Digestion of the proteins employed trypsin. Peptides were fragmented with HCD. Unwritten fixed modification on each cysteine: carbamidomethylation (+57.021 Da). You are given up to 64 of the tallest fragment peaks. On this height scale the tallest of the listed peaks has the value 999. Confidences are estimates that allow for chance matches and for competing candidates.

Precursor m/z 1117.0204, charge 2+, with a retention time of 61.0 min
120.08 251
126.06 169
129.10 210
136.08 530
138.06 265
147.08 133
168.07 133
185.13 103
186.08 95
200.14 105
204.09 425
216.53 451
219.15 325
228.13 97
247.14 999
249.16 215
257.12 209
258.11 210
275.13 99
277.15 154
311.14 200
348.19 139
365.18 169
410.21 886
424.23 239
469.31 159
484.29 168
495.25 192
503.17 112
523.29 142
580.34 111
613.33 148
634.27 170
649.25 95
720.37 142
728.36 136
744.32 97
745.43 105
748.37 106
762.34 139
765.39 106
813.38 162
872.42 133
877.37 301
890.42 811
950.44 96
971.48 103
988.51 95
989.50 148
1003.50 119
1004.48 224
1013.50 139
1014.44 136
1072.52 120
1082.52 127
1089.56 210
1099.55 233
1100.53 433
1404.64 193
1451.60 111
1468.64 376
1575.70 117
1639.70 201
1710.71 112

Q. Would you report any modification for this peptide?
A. Yes. What should be reported: oxidation on M16.

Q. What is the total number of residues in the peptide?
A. The peptide has 19 residues.

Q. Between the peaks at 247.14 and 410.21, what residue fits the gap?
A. Gap of 163.07 observed, consistent with residue mass 163.06 for tyrosine (Y).

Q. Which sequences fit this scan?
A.
1) VFYLAGNPDIEHPETM(+15.99)QQQ	95%

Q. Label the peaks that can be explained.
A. 147.08 is y1+, 275.13 is y2+, 877.37 is y7+, 1014.44 is y8+, 1468.64 is y12+, 1639.70 is y14+, 247.14 is b2+, 410.21 is b3+, 523.29 is b4+, 765.39 is b7+, 257.12 is y2-H2O+, 258.11 is y2-NH3+, 813.38 is y7-CH4SO+, 1404.64 is y12-CH4SO+, 1451.60 is y12-NH3+, 1575.70 is y14-CH4SO+, 748.37 is b7-NH3+, 219.15 is a2+, 348.19 is int. YLA, 424.23 is int. FYL, 120.08 is Imm-F, 136.08 is Imm-Y

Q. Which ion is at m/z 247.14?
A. m/z 247.14 is due to b2+, that is, the first 2 residues (VF), charge 1+.